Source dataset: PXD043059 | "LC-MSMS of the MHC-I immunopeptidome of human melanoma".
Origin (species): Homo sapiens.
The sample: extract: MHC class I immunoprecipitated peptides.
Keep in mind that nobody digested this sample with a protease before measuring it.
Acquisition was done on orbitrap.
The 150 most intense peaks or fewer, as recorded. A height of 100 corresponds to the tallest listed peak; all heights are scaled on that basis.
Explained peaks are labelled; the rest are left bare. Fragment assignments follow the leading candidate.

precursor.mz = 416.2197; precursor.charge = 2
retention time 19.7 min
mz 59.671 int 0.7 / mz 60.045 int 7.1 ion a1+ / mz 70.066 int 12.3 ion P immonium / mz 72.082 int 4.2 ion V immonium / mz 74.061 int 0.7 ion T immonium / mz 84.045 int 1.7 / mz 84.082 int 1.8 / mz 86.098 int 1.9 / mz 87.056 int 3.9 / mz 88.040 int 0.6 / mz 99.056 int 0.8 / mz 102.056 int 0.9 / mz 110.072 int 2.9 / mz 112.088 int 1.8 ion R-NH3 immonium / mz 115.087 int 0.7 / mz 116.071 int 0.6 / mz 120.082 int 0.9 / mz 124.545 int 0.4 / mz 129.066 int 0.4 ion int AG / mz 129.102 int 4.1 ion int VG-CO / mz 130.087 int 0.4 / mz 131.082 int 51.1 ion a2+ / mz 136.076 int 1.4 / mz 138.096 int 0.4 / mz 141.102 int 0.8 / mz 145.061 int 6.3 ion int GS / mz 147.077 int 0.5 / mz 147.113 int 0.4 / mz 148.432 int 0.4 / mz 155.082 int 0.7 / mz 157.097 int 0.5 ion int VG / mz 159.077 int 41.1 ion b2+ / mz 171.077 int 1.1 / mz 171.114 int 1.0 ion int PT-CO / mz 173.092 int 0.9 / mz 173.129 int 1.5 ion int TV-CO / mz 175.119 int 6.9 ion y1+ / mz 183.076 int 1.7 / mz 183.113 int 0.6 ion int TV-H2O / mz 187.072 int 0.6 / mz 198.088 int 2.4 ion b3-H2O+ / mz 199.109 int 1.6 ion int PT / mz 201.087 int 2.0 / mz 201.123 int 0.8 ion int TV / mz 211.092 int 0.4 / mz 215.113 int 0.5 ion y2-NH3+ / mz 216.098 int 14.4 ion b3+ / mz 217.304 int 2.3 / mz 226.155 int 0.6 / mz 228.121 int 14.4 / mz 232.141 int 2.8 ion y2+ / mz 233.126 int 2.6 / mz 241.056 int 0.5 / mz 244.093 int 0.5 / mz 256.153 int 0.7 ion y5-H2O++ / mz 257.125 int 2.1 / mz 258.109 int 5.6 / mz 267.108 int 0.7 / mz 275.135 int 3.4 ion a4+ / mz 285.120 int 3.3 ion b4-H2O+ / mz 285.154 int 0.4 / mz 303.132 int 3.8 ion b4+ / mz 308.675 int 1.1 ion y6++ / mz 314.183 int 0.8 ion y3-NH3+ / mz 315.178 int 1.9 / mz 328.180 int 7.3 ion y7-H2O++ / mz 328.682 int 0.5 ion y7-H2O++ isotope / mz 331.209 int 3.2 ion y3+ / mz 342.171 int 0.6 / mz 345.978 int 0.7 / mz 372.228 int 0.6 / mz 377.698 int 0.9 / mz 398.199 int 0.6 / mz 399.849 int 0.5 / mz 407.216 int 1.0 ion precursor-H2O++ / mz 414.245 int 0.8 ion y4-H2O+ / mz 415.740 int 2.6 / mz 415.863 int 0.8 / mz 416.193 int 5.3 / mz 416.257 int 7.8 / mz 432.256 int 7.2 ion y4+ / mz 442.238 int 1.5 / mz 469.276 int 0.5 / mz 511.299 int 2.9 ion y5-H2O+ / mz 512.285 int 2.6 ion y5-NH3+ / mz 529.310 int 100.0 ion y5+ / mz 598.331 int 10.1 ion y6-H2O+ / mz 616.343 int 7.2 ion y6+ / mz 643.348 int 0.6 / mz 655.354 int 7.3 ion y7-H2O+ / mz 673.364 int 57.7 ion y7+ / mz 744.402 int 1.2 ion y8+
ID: SAGSPTVGR
Posterior probability: 0.99
Elemental formula: C33H58N12O13
Cleavages seen: 8 of 8
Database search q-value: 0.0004
Measured neutral mass: 830.425 Da